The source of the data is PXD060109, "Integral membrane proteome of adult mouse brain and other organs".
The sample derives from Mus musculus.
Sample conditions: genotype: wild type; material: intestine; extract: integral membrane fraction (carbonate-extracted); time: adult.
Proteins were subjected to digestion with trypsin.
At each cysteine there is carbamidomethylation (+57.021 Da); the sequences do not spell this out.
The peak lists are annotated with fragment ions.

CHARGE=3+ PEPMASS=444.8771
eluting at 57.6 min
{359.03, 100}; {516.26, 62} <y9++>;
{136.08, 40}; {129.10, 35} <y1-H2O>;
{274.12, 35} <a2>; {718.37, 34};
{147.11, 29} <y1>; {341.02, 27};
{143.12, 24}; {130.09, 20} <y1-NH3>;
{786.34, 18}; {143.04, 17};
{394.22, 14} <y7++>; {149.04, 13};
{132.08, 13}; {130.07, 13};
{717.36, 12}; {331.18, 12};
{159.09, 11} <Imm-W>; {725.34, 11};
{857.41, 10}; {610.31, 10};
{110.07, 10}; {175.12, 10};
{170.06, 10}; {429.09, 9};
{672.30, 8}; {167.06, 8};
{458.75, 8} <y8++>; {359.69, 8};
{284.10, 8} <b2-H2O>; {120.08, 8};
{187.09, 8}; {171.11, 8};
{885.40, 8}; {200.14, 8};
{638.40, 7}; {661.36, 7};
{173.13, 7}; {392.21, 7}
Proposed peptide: DWDEVRGDNVK
Confidence: 90%
Modified residues: none
Theoretical neutral mass: 1331.6106 Da
Error: -0.8 ppm
Explained intensity: 32%
Backbone bonds with an ion: 4 of 10
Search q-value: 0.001
Protein: Tyrosine-protein kinase Yes (Yes1, Q04736)
Residues: 198-208
Taxon: Mus musculus
Measured neutral mass: 1331.609 Da
Stretches of unproven order: D1-W2, V5-V10